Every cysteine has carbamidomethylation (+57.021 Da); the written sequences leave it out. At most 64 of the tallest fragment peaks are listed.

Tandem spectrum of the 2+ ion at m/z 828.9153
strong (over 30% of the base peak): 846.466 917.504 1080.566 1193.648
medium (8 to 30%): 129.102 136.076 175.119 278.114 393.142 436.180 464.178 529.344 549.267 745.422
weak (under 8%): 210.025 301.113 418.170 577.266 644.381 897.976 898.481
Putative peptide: ADGGYLYATTDLAAVR [99%]
Elemental formula: C73H113N19O25; Error: +0.3 ppm; Cleavages seen: 8 of 15; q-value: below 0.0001; Protein match: Arginine--tRNA ligase (argS, Q88CU1); Location: 309-324; Protein's organism: Pseudomonas putida; Neutral mass: 1655.816 Da; Order taken from the database: A1-G4, T10-D11, L12-V15
Annotation: 136.076: immonium Y, 175.119: y(1), 278.114: GGY internal, 301.113: b(4), 393.142: DGGY internal, 436.180: a(5), 464.178: b(5), 529.344: y(5), 549.267: a(6), 577.266: b(6), 745.422: y(7), 846.466: y(8), 917.504: y(9), 1080.566: y(10), 1193.648: y(11)

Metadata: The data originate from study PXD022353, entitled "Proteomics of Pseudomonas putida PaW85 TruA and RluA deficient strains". The origin of the sample is Pseudomonas putida KT2440. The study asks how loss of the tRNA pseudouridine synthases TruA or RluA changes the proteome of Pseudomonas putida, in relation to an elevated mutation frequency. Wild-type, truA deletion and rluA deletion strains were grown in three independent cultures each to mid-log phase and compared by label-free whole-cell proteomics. Sample details: strain: PaW85 (KT2440 isogenic); material: whole cells; genotype: truA deletion; medium: M9 glucose + casamino acids; time: mid-log phase. Peptides were generated by digestion with trypsin. Run on LTQ Orbitrap XL.